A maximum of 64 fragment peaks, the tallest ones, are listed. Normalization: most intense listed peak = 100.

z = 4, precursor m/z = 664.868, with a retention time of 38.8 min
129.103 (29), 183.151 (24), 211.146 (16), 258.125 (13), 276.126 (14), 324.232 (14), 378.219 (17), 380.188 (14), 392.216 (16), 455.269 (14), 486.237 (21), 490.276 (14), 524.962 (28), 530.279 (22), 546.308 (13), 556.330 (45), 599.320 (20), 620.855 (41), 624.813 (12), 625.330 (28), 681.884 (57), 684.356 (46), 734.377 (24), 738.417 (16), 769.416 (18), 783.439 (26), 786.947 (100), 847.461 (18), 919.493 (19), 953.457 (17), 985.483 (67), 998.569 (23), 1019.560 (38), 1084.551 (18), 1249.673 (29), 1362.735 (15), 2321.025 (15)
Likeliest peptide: IREMPGVSDVPIIMVTALTSKQDR
Conf.: 90%
Other contenders: none in contention
Mods: none; Chemical formula: C114H198N32O36S2; Calculated mass: 2655.4088 Da; Share of listed intensity explained: 63%; Cleavages seen: 12 of 23; Neutral mass: 2655.443 Da; Order not fixed by the main ion series: I1-M4, P5-G6, S8-D9, M14-V15, T16-A17, T19-S20, K21-R24
Interpreted peaks: internal PI-CO 183.151; internal PI 211.146; internal PII 324.232; b7++ 392.216; internal PIIM 455.269; y14+++ 524.962; b4+ 530.279; y4+ 546.308; y11++ 625.330; y12++ 681.884; b6+ 684.356; y6+ 734.377; y13++ 738.417; y14++ 786.947; y7+ 847.461; b9+ 985.483; y9+ 1019.560; b10+ 1084.551; y11+ 1249.673; y12+ 1362.735

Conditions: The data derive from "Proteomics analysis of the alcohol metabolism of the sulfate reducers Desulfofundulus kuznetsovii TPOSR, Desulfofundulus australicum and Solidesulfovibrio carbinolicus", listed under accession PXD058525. Sample details: material: cells; genotype: wild type; treatment: electron donor: ethanol; dose: 20 mM; medium: sulfate basal medium with cobalt and vitamin B12; time: mid-exponential phase. The proteins underwent trypsin digestion. These are HCD spectra acquired on Orbitrap Exploris 480.